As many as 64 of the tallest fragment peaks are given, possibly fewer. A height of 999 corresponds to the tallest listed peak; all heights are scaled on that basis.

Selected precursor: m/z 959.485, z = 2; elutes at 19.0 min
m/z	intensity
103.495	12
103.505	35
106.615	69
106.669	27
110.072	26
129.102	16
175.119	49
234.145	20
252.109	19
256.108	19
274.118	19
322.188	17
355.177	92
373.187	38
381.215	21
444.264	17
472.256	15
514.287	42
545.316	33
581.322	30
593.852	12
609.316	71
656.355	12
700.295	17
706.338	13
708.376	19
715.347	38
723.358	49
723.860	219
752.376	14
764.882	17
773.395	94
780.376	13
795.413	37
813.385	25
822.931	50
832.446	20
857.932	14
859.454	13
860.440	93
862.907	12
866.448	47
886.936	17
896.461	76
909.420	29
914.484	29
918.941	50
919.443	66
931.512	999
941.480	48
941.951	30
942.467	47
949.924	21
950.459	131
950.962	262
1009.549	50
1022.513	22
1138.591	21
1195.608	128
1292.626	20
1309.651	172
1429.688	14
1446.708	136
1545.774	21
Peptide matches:
  WSVVHNGEITSYGANKR (very high)
Formula: C84H128N26O26 | Calculated mass: 1916.9493 Da | Cleavages seen: 13 of 16 | Taxon: Methanococcus maripaludis | Termini: one end was not made by the enzyme
Annotation:
imm. H 110.072
y1 175.119
internal-HN 252.109
b2-H2O 256.108
b2 274.118
b3-H2O 355.177
b3 373.187
a4 444.264
b4 472.256
y5 545.316
a5 581.322
b5 609.316
b6-NH3 706.338
y6 708.376
y13-NH3++ 715.347
b6 723.358
y13++ 723.860
y14-NH3++ 764.882
y14++ 773.395
b7 780.376
y7 795.413
y15++ 822.931
y16-NH3++ 857.932
y16++ 866.448
y8 896.461
b8 909.420
p-NH3++ 950.962
y9 1009.549
b9 1022.513
y10 1138.591
y11 1195.608
y12-NH3 1292.626
y12 1309.651
y13-NH3 1429.688
y13 1446.708
y14 1545.774

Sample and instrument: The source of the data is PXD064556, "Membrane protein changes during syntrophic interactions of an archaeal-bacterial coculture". The study covers Nitratidesulfovibrio vulgaris str. Hildenborough and Methanococcus maripaludis S2. Sample conditions: treatment: monoculture; material: whole cells; medium: CCMA medium, anaerobic, 37 °C; time: stationary phase. The protein sample was treated with trypsin for digestion. Spectra from Orbitrap Exploris 480, fragmentation method HCD.